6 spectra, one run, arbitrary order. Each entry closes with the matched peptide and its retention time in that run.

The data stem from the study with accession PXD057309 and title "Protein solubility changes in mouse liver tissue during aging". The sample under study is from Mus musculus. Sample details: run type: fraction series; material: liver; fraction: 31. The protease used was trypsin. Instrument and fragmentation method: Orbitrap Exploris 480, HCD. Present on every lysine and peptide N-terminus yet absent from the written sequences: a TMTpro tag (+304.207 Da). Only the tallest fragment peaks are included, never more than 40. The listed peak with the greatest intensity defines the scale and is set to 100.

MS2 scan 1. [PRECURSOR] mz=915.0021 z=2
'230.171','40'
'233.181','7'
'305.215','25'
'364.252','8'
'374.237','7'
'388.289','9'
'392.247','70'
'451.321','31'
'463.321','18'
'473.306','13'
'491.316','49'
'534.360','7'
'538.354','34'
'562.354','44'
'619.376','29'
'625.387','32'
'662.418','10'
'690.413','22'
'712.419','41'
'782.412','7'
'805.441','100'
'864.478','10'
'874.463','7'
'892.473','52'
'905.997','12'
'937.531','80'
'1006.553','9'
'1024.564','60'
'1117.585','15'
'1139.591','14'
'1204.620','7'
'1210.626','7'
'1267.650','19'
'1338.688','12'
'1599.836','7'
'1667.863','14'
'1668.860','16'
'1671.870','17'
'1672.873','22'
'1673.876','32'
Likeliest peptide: SVAGADSPQSSSK
Estimated confidence: 99%
Identified fragments:
305.215,whole tag
364.252,a(1)+
392.247,b(1)+
451.321,y(1)+
463.321,a(2)+
473.306,b(2)-H2O+
491.316,b(2)+
534.360,a(3)+
538.354,y(2)+
562.354,b(3)+
619.376,b(4)+
625.387,y(3)+
662.418,a(5)+
690.413,b(5)+
712.419,y(4)+
805.441,b(6)+
864.478,a(7)+
874.463,b(7)-H2O+
892.473,b(7)+
905.997,precursor-H2O++
937.531,y(6)+
1006.553,y(7)-H2O+
1024.564,y(7)+
1117.585,b(9)+
1139.591,y(8)+
1204.620,b(10)+
1210.626,y(9)+
1267.650,y(10)+
1338.688,y(11)+
RT (min): 17.5

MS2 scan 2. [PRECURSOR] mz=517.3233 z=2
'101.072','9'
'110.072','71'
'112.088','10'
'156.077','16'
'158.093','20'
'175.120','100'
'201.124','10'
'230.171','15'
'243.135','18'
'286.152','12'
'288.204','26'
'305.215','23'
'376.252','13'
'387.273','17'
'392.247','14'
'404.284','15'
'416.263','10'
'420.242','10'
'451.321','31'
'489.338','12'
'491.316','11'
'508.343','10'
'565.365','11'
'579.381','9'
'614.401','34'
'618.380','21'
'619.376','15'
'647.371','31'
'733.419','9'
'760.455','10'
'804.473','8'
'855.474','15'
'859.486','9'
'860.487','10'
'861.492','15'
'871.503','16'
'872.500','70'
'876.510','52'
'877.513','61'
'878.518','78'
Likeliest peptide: ALEAAVR
Estimated confidence: 90%
Identified fragments:
112.088,Imm-R-NH3
158.093,y(1)-NH3+
175.120,y(1)+
305.215,whole tag
376.252,b(1)+
416.263,y(4)+
489.338,b(2)+
618.380,b(3)+
760.455,b(5)+
RT (min): 88.6

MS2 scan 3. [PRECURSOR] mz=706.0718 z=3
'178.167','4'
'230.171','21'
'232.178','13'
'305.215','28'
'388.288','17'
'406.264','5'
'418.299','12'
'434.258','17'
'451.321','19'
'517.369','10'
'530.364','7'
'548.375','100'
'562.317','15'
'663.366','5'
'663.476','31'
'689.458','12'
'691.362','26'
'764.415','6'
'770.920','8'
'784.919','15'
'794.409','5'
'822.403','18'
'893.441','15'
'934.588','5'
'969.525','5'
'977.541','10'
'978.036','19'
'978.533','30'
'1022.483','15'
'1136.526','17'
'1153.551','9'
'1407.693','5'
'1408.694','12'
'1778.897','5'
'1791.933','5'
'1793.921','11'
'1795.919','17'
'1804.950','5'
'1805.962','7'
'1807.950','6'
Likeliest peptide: EQEMAENKPK
Estimated confidence: 99%
Identified fragments:
305.215,whole tag
406.264,a(1)+
434.258,b(1)+
451.321,y(1)+
530.364,y(2)-H2O+
548.375,y(2)+
562.317,b(2)+
663.366,a(3)+
691.362,b(3)+
784.919,b(8)++
794.409,a(4)+
822.403,b(4)+
893.441,b(5)+
1022.483,b(6)+
1136.526,b(7)+
RT (min): 27.4

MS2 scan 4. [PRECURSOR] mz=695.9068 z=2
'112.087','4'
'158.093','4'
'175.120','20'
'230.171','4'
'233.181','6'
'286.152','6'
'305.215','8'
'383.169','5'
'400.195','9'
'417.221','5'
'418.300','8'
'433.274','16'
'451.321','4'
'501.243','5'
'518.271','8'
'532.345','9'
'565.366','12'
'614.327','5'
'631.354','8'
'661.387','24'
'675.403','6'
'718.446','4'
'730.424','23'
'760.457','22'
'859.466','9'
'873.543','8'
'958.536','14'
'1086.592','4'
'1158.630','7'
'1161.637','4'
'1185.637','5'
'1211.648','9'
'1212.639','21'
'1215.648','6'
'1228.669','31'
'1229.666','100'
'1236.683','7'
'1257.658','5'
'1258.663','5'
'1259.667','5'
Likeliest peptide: QVEVLTNQR
Estimated confidence: 99%
Identified fragments:
112.087,Imm-R-NH3
158.093,y(1)-NH3+
175.120,y(1)+
286.152,y(2)-NH3+
305.215,whole tag
400.195,y(3)-NH3+
417.221,y(3)+
433.274,b(1)+
501.243,y(4)-NH3+
518.271,y(4)+
532.345,b(2)+
614.327,y(5)-NH3+
631.354,y(5)+
661.387,b(3)+
730.424,y(6)+
760.457,b(4)+
859.466,y(7)+
873.543,b(5)+
958.536,y(8)+
RT (min): 28.9

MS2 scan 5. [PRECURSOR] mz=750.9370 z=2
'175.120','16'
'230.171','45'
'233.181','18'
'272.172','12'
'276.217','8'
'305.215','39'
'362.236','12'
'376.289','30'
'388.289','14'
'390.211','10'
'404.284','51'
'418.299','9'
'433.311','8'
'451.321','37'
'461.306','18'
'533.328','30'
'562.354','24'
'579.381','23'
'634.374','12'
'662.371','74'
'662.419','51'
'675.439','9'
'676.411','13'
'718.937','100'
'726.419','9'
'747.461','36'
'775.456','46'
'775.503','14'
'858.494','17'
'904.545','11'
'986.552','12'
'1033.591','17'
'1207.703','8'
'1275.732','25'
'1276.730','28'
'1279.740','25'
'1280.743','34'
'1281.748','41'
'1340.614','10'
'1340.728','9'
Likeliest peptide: VEEIM(ox)QK
Estimated confidence: 99%
Identified fragments:
305.215,whole tag
376.289,a(1)+
404.284,b(1)+
433.311,y(1)-H2O+
451.321,y(1)+
533.328,b(2)+
562.354,y(2)-NH3+
579.381,y(2)+
634.374,a(3)+
662.371,b(3)+
662.419,y(3)-CH4SO+
718.937,precursor-CH4SO++
726.419,y(3)+
747.461,a(4)+
775.456,b(4)+
775.503,y(4)-CH4SO+
858.494,b(5)-CH4SO+
904.545,y(5)-CH4SO+
986.552,b(6)-CH4SO+
1033.591,y(6)-CH4SO+
RT (min): 34.3

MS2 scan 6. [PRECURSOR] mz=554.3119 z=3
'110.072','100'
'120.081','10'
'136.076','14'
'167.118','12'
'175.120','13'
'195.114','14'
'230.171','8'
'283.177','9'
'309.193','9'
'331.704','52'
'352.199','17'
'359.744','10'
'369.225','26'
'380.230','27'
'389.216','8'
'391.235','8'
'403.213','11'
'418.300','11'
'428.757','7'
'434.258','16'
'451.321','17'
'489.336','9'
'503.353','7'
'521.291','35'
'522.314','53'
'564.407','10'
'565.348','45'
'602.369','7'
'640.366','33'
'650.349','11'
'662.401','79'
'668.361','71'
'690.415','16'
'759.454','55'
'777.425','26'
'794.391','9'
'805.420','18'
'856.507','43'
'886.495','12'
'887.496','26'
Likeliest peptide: ESFHPPPPVPPR
Estimated confidence: 99%
Identified fragments:
110.072,Imm-H
120.081,Imm-F
167.118,int. PP-CO
175.120,y(1)+
195.114,int. PP
283.177,y(5)++
331.704,y(6)++
352.199,y(3)-NH3+
369.225,y(3)+
380.230,y(7)++
391.235,int. PPPV
403.213,b(4)++
428.757,y(8)++
434.258,b(1)+
521.291,b(2)+
565.348,y(5)+
640.366,a(3)+
650.349,b(3)-H2O+
662.401,y(6)+
668.361,b(3)+
759.454,y(7)+
777.425,a(4)+
805.420,b(4)+
856.507,y(8)+
RT (min): 38.3